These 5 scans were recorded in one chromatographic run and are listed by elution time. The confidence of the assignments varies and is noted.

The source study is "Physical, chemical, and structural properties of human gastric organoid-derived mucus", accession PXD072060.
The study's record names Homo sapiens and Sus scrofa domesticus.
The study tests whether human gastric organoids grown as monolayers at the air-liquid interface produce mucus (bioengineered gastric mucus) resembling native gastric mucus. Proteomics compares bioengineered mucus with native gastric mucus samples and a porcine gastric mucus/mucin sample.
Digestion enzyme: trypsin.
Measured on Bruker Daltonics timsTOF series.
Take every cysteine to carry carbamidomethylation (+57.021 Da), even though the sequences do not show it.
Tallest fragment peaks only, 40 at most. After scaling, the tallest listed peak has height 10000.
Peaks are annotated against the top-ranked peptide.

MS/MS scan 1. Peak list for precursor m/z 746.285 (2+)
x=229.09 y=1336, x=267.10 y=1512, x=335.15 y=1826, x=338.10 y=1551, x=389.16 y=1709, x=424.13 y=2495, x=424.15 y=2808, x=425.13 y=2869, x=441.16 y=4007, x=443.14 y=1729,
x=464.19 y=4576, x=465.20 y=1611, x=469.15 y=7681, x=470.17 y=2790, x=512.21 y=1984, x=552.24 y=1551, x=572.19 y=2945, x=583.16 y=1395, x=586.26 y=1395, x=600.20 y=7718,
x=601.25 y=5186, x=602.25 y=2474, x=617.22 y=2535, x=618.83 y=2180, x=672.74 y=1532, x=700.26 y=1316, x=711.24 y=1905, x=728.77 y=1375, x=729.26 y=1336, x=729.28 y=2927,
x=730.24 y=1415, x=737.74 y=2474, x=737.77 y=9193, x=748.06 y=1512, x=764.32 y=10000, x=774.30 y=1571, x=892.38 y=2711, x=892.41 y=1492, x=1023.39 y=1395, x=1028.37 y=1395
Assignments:
y2: 335.15
y3: 464.19
y4: 601.25
y5: 764.32
y6: 892.38
y7^2: 512.21
b4: 469.15
b5: 600.20
b8: 1028.37
b5-17: 583.16
a4: 441.16
a5: 572.19
precursor-17^2: 737.77
Assignment: CPN[Ammonia-loss]NMQYHECR 0.35 or CPNN[Ammonia-loss]MQYHECR 0.35
Observed mass: 1490.555 Da

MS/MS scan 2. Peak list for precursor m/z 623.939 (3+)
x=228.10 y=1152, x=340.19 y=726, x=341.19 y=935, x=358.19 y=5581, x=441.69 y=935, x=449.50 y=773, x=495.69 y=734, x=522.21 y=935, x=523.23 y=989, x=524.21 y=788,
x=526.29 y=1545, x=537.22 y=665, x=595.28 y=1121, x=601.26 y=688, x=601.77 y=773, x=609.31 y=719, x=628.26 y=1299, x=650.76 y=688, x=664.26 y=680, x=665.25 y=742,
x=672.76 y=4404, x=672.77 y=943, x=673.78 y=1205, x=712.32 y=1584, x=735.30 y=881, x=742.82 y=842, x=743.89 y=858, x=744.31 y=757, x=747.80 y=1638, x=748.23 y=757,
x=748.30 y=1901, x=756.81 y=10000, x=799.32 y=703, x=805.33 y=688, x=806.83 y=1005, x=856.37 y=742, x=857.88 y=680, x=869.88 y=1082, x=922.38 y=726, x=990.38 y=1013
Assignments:
y3: 358.19
y5: 526.29
b8: 990.38
b8^2: 495.69
b11^2: 672.76
b13^2: 756.81
b14^2: 805.33
y3-18: 340.19
b13-18^2: 747.80
b13-17^2: 748.30
int PPCPA: 523.23
Assignment: SCDKTHTCPPCPAPEL 0.75
Observed mass: 1868.795 Da

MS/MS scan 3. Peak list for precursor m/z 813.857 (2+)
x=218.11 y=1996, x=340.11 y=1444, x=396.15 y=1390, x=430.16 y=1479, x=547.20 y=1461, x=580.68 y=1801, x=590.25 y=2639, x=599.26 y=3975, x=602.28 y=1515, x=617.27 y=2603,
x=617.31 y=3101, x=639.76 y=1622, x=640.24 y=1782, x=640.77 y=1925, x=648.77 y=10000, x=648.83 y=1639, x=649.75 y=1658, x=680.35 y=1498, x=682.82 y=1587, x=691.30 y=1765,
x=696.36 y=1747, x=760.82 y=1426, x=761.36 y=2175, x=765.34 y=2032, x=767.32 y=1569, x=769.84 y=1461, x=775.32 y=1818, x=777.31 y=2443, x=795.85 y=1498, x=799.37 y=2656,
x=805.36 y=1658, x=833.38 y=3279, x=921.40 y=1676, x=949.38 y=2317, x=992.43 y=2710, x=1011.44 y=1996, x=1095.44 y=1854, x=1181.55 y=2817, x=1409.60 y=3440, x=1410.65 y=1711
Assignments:
y2: 218.11
b6: 617.27
b7: 777.31
b10: 1095.44
b13: 1409.60
y8-17: 833.38
y9-18: 992.43
b6-18: 599.26
Assignment: GQTCGLCGNFNSIQA 0.75
Observed mass: 1625.699 Da

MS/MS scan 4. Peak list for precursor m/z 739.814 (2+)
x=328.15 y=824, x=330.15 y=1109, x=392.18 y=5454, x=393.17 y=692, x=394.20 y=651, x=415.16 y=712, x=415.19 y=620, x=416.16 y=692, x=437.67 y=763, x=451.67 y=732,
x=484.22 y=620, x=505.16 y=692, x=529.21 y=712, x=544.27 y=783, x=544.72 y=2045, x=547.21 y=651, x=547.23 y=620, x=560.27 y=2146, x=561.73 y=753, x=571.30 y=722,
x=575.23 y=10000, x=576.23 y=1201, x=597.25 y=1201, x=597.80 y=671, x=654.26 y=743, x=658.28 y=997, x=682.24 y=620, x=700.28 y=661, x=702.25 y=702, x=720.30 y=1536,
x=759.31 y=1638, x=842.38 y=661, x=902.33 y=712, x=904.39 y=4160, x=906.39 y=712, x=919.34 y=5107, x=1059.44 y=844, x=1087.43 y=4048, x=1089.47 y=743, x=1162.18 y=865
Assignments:
y3: 392.18
y5: 560.27
y6: 720.30
y8: 904.39
b4: 415.19
b5: 575.23
b7: 759.31
b8: 919.34
b10: 1087.43
b6-18: 654.26
a10: 1059.44
int SCPA: 416.16
int CPSC: 505.16
Assignment: YGPPCPSCPAPEF 0.85
Formula: C66H91N15O20S2
Observed mass: 1477.613 Da

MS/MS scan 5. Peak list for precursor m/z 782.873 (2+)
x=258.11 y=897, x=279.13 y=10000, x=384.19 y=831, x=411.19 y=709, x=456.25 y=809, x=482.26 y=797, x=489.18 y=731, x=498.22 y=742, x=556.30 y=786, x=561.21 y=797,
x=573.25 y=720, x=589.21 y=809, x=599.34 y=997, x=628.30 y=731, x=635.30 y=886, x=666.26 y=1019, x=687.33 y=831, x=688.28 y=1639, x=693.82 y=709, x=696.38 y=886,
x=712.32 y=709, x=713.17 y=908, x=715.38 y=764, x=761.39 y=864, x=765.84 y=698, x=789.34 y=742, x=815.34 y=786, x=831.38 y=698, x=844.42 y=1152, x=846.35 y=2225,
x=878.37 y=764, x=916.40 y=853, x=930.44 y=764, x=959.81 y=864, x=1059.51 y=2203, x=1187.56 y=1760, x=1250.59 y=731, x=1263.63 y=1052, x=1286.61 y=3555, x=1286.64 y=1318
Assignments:
y2: 279.13
y5: 635.30
b6: 599.34
b9: 930.44
b11: 1187.56
b12: 1286.61
Assignment: VEVIGTDESQEVPY 0.70
Observed mass: 1563.731 Da